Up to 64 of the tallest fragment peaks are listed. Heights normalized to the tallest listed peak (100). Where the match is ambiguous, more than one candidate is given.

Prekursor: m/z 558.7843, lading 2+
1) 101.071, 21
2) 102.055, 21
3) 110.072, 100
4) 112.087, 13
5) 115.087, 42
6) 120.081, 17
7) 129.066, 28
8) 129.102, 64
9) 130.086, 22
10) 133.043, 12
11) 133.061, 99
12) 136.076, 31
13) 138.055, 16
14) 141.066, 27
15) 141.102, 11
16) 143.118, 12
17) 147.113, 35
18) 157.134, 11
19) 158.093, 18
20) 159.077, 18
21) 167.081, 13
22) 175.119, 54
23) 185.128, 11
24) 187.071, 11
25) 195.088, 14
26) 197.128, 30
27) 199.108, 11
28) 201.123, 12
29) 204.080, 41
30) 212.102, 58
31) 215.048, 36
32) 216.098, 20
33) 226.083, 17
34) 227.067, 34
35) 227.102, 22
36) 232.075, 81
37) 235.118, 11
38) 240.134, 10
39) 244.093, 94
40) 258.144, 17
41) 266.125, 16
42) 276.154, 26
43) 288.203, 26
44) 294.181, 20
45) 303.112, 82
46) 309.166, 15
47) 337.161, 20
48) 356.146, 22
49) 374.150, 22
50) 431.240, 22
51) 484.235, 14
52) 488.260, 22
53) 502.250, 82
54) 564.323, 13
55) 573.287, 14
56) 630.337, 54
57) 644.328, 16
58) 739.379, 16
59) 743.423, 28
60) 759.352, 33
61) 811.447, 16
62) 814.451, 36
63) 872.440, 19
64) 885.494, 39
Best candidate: AC[Carbamidomethyl]AAIAAGHFK
Certainty: 0.99
Modified residues: carbamidomethylation on C2
Matched intensity: 39%
Backbone bonds with an ion: 8 of 10
Measured neutral mass: 1115.554 Da
Labelled peaks: 110.072 imm H, 120.081 imm F, 129.102 y1-H2O, 130.086 y1-NH3, 133.043 imm C(cam), 147.113 y1, 204.080 a2, 232.075 b2, 266.125 internal AGH, 294.181 y2, 303.112 b3, 337.161 internal AAGH, 374.150 b4, 431.240 y3, 488.260 y4, 630.337 y6, 743.423 y7, 814.451 y8, 885.494 y9

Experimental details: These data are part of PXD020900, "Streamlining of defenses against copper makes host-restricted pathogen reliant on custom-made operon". This sample is of Bordetella bronchiseptica origin. Sample details: material: cells; medium: Stainer-Scholte medium. The protein sample was treated with trypsin for digestion. Tandem mass spectra were obtained on Q Exactive.